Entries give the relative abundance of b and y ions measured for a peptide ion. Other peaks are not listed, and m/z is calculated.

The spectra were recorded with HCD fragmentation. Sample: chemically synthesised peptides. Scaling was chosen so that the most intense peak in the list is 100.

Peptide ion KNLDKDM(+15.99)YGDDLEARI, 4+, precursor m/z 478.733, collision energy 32
132.102 | 12 [y1]
243.145 | 2 [b2]
288.203 | 6 [y2]
301.187 | 2 [y5^2]
356.229 | 3 [b3]
359.240 | 72 [y3]
431.210 | 3 [b7^2]
471.256 | 11 [b4]
488.283 | 100 [y4]
512.742 | 5 [b8^2]
541.253 | 4 [b9^2]
595.277 | 23 [y15^3]
598.766 | 17 [b10^2]
599.351 | 2 [b5]
599.774 | 3 [y10^2]
601.367 | 4 [y5]
656.280 | 56 [b11^2]
657.288 | 14 [y11^2]
712.822 | 2 [b12^2]
714.378 | 2 [b6]
716.394 | 1 [y6]
861.413 | 1 [b7]

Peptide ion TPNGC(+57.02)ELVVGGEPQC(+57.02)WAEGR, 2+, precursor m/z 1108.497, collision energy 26
175.119 | 5 [y1]
232.140 | 12 [y2]
361.183 | 5 [y3]
432.220 | 10 [y4]
530.203 | 5 [b5]
618.299 | 6 [y5]
659.245 | 10 [b6]
673.301 | 4 [y12^2]
772.329 | 18 [b7]
778.330 | 8 [y6]
871.398 | 40 [b8]
970.466 | 35 [b9]
1003.441 | 54 [y8]
1057.973 | 12 [y19^2]
1132.484 | 8 [y9]
1189.505 | 24 [y10]
1213.552 | 18 [b12]
1246.527 | 100 [y11]
1345.595 | 69 [y12]
1444.664 | 25 [y13]
1557.748 | 12 [y14]
1686.790 | 7 [y15]

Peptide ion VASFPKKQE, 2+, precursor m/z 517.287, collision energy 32
148.060 | 7 [y1]
171.113 | 46 [b2]
258.145 | 23 [b3]
276.119 | 5 [y2]
315.184 | 14 [y5^2]
315.684 | 2 [b6^2]
388.719 | 9 [y6^2]
404.214 | 17 [y3]
405.213 | 4 [b4]
432.235 | 30 [y7^2]
443.761 | 4 [b8^2]
467.753 | 48 [y8^2]
532.309 | 4 [y4]
629.362 | 100 [y5]
630.361 | 25 [b6]
776.430 | 17 [y6]
863.462 | 46 [y7]
934.499 | 15 [y8]

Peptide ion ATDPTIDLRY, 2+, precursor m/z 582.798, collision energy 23
173.092 | 17 [b2]
182.081 | 3 [y1]
288.119 | 18 [b3]
338.182 | 3 [y2]
385.172 | 2 [b4]
390.716 | 2 [y6^2]
439.243 | 100 [y7^2]
451.266 | 10 [y3]
486.219 | 3 [b5]
492.261 | 5 [b9^2]
496.756 | 57 [y8^2]
547.280 | 4 [y9^2]
566.293 | 23 [y4]
599.304 | 5 [b6]
679.377 | 9 [y5]
714.330 | 2 [b7]
780.425 | 11 [y6]
827.415 | 2 [b8]
877.478 | 81 [y7]
983.516 | 2 [b9]
992.505 | 41 [y8]
1093.552 | 1 [y9]

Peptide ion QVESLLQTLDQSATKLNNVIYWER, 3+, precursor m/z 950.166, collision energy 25
175.119 | 7 [y1]
228.134 | 46 [b2]
304.162 | 5 [y2]
357.177 | 21 [b3]
444.209 | 9 [b4]
490.241 | 9 [y3]
557.293 | 15 [b5]
667.864 | 7 [y10^2]
670.377 | 15 [b6]
718.388 | 10 [y11^2]
753.907 | 9 [y12^2]
766.388 | 27 [y5]
797.423 | 11 [y13^2]
798.436 | 9 [b7]
821.936 | 3 [b15^2]
861.452 | 24 [y14^2]
865.457 | 9 [y6]
899.483 | 4 [b8]
918.966 | 38 [y15^2]
935.499 | 4 [b17^2]
975.508 | 40 [y16^2]
979.500 | 13 [y7]
1026.031 | 92 [y17^2]
1042.055 | 5 [b19^2]
1090.061 | 100 [y18^2]
1093.542 | 13 [y8]
1146.603 | 100 [y19^2]
1203.145 | 20 [y20^2]
1206.627 | 12 [y9]
1246.661 | 41 [y21^2]
1311.182 | 68 [y22^2]
1360.716 | 3 [y23^2]
1435.769 | 3 [y11]